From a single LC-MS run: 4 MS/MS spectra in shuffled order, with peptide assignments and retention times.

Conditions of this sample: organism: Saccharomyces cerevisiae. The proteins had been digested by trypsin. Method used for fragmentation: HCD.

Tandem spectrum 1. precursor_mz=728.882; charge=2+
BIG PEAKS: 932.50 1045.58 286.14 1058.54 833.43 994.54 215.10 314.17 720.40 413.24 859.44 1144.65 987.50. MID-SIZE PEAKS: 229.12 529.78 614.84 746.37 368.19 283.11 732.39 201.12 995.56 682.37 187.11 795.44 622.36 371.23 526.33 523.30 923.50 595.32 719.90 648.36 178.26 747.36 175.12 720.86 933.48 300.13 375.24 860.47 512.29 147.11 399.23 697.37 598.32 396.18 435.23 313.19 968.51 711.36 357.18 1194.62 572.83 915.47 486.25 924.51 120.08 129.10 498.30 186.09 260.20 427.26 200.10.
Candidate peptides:
* DLGIAQLSM(+15.99)HSIR: 99%
Marked peaks: y1 at 175.12; y3 at 375.24; y4 at 512.29; y6 at 746.37; y7 at 859.44; y8 at 987.50; y9 at 1058.54; y9++ at 529.78; b2 at 229.12; b3 at 286.14; b4 at 399.23; b6 at 598.32; y6-CH4SO at 682.37; y8-CH4SO at 923.50; a2 at 201.12; a4 at 371.23; internal IAQ at 313.19
RT: 87.9 min

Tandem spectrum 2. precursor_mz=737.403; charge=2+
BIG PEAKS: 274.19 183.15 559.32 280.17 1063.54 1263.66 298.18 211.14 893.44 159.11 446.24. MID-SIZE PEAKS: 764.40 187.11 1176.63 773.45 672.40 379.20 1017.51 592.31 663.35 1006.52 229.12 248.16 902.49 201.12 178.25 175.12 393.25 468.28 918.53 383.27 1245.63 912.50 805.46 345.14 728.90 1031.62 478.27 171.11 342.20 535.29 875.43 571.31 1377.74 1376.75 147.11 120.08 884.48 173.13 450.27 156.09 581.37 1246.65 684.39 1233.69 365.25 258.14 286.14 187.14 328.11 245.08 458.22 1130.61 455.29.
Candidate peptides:
* PLSLGIETAGGVMTK: 99%
Marked peaks: y1 at 147.11; y2 at 248.16; y3 at 379.20; y4 at 478.27; y5 at 535.29; y6 at 592.31; y7 at 663.35; y8 at 764.40; y9 at 893.44; y10 at 1006.52; y11 at 1063.54; y12 at 1176.63; y13 at 1263.66; y14 at 1376.75; b2 at 211.14; b3 at 298.18; b5 at 468.28; b6 at 581.37; y9-H2O at 875.43; b3-H2O at 280.17; b4-H2O at 393.25; b5-H2O at 450.27; a2 at 183.15; internal LG at 171.11; internal LS-CO at 173.13; internal LS at 201.12; internal SLG at 258.14
RT: 110.9 min

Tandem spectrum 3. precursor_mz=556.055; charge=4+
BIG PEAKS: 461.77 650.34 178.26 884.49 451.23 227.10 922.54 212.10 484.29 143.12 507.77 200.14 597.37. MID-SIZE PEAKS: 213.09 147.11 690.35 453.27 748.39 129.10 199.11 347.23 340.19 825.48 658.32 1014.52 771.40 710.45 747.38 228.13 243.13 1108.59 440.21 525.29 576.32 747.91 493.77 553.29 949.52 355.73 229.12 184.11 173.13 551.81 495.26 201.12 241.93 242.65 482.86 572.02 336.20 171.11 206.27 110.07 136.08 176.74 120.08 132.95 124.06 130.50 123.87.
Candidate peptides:
* PNIDLPHNLVADPDLLHSIK: 98%
Marked peaks: y1 at 147.11; y3 at 347.23; y4 at 484.29; y4++ at 242.65; y5 at 597.37; y6 at 710.45; y6++ at 355.73; y7 at 825.48; y8 at 922.54; y8++ at 461.77; y10 at 1108.59; b2 at 212.10; b4 at 440.21; b5 at 553.29; b8++ at 451.23; b9 at 1014.52; b9++ at 507.77; b12++ at 650.34; y1-H2O at 129.10; b13-NH3++ at 690.35; b14-H2O++ at 747.38; a2 at 184.11; internal VA-CO at 143.12; internal VA at 171.11; internal SI-CO at 173.13; internal NI-CO at 200.14; internal SI at 201.12; internal DP at 213.09; internal NI at 228.13; internal ID at 229.12; imm H at 110.07
RT: 100.5 min

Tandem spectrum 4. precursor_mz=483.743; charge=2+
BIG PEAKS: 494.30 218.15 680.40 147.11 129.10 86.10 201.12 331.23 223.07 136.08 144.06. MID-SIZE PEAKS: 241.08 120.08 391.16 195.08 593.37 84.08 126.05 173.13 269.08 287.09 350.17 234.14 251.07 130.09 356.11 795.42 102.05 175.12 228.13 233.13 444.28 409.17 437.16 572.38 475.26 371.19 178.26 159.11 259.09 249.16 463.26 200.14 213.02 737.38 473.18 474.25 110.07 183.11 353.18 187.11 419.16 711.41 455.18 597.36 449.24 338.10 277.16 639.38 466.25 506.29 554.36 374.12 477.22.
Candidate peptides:
* (+42.01)-EDSVYLAK: 90%
Marked peaks: y1 at 147.11; y2 at 218.15; y3 at 331.23; y4 at 494.30; y5 at 593.37; y6 at 680.40; y7 at 795.42; b2 at 287.09; b3 at 374.12; b4 at 473.18; y1-H2O at 129.10; y1-NH3 at 130.09; y2-H2O at 200.14; y2-NH3 at 201.12; b2-H2O at 269.08; b3-H2O at 356.11; b4-H2O at 455.18; a1 at 144.06; a2 at 259.09; internal SV-CO at 159.11; internal SV at 187.11; internal YL-CO at 249.16; internal YL at 277.16; internal SVY at 350.17; internal SVYL at 463.26; imm K-NH3 at 84.08; imm L/I at 86.10; imm E at 102.05; imm Y at 136.08
RT: 68.8 min